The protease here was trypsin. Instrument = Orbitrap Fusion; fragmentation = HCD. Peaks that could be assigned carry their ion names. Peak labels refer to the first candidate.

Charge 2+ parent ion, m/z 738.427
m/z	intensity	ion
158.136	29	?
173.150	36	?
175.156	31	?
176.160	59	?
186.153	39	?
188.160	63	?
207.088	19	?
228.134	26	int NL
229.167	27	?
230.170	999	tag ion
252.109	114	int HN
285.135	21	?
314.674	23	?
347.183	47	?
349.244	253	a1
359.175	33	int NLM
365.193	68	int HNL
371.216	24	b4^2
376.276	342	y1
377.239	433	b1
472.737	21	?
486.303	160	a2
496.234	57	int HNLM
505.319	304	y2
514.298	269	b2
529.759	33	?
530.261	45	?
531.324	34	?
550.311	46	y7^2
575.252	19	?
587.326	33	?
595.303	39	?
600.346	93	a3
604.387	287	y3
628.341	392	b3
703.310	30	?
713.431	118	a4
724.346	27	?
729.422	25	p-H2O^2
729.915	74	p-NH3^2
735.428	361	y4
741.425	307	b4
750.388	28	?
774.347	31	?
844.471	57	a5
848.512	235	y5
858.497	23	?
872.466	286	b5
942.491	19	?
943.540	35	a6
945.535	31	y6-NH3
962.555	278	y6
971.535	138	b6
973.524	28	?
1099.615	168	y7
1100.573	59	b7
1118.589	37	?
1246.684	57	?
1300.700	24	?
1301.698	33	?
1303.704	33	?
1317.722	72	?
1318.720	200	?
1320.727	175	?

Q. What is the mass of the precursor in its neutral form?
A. Evaluating 2 × (m/z − 1.00728) gives 1474.839 Da.

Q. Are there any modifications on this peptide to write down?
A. Yes, it bears a TMT 6/10/11-plex tag on the N-terminus and a TMT 6/10/11-plex tag on K8.

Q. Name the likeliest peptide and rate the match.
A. (+229.16)-FHNLMVEK(+229.16)
How sure: high, 99%
Competing matches: -

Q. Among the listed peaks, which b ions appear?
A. b1, b2, b3, b4, b5, b6 and b7.